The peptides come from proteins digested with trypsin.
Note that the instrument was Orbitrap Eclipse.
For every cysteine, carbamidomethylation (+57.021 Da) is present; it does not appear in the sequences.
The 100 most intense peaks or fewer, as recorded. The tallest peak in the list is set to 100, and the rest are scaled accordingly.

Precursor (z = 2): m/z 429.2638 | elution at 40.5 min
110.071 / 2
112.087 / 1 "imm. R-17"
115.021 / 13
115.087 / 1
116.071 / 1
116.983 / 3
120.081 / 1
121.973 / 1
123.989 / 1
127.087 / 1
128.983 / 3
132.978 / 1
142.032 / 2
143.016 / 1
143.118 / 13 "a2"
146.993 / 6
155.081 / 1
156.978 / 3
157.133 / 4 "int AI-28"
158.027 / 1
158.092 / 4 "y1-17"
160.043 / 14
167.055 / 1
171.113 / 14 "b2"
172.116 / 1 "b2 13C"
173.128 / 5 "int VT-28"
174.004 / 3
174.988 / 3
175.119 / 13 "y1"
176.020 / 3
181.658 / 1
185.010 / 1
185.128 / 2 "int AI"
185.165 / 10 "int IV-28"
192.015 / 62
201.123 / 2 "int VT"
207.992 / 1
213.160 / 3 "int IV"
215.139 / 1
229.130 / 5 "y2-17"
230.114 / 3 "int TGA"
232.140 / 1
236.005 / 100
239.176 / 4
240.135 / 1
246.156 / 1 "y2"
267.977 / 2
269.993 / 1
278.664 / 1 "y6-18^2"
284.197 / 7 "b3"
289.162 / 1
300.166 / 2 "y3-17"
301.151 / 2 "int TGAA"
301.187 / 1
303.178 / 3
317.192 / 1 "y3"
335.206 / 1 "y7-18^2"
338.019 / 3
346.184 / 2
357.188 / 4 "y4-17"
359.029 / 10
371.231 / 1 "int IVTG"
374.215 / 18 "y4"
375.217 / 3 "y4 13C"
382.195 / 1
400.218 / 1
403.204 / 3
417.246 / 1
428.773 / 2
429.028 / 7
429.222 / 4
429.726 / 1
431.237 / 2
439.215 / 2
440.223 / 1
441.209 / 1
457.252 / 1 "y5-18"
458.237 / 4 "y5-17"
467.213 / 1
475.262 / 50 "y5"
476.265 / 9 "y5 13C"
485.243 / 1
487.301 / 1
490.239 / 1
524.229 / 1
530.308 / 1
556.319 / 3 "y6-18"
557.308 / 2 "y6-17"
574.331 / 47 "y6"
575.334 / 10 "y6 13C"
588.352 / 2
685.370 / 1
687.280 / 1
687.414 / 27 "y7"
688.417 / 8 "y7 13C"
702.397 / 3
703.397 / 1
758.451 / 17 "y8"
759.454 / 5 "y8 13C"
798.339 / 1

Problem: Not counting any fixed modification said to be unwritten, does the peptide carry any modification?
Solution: Negative.

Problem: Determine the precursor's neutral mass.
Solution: 856.513 Da, found by subtracting 1.00728 from the m/z and multiplying the difference by 2.

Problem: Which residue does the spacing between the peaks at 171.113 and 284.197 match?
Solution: It works out to 113.084, which fits leucine or isoleucine (L/I) (residue mass 113.084).

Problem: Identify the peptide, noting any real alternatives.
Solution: VAIVTGAAR, firm

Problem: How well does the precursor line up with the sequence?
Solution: The m/z should be 429.2638 in theory, so the error is 0.0 ppm.

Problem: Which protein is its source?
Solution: 3-oxoacyl-[acyl-carrier-protein] reductase [NADH] (fabG4, I6Y778), residues 215 to 223.

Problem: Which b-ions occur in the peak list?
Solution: b2 and b3.